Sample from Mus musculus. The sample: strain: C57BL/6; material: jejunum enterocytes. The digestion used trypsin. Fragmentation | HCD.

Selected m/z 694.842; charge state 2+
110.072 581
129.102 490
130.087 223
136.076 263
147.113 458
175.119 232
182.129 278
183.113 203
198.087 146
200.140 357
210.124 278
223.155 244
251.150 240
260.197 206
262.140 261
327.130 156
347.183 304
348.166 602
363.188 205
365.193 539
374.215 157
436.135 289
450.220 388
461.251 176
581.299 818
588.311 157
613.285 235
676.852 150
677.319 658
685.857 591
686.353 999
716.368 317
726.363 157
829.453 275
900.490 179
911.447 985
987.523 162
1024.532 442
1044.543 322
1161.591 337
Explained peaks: 1044.543: y10; 716.368: y6; 829.453: y7; 175.119: y1; 900.490: y8; 987.523: y9; 588.311: y5; 374.215: y3; 327.130: b4-18; 198.087: b3-18
Proposed sequence: GGTEGSALQDVAQR - strong
Calculated monoisotopic mass: 1387.6692 Da
Share of listed intensity explained: 15%
Residues the ladder does not order: G1-E4, D10-V11, A12-Q13